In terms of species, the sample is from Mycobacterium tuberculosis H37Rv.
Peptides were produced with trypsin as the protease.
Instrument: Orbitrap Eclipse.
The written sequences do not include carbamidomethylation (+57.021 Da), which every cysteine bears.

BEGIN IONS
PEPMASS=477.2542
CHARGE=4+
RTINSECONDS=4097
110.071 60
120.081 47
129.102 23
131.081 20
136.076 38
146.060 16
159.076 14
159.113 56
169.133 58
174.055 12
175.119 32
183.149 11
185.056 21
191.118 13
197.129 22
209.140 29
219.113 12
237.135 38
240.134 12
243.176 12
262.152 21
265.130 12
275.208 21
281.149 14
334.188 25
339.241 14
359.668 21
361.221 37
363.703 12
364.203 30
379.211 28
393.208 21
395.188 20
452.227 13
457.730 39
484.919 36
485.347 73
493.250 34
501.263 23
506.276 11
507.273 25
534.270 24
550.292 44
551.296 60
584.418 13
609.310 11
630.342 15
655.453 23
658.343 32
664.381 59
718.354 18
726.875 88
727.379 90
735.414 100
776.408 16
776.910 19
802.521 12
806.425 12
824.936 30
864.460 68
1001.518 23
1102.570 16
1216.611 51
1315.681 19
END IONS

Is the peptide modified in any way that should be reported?
Yes, it carries oxidation to kynurenine on W14.

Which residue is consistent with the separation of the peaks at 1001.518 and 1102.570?
Here the gap is 101.052, a match for threonine (T) with its residue mass of 101.048.

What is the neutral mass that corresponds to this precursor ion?
It comes to 1904.988 Da, via (m/z − 1.00728) × 4.

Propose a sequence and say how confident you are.
ASVPVHVNTHEALW[Trp->Kynurenin]VSR [probable]

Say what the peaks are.
y6 at 735.414, y12(2+) iso1 at 727.379, y12(2+) at 726.875, y7 at 864.460, y4 at 551.296, immonium H at 110.071, y5 at 664.381, internal VP-CO at 169.133, y10 at 1216.611, y14(3+) at 550.292, internal VH at 237.135, y3 at 361.221, y12(3+) at 484.919, y11(2+) at 658.343, y1 at 175.119, y14(2+) at 824.936, internal VH-CO at 209.140, internal PVH at 334.188, y4-NH3 at 534.270, y8(2+) at 501.263, y8 at 1001.518, internal VP at 197.129, y2 at 262.152, a2 at 131.081, y13(2+) iso1 at 776.910, y11 at 1315.681, y12-NH3(2+) at 718.354, y9 at 1102.570, y13(2+) at 776.408, b2 at 159.076, internal HVNT at 452.227, b3-H2O at 240.134

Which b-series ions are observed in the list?
b2.

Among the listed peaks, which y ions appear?
y1, y2, y3, y4, y5, y6, y7, y8, y9, y10, y11, y12, y13 and y14.

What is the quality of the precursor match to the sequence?
The theoretical value, m/z 477.2537, yields a relative error of +1.0 ppm.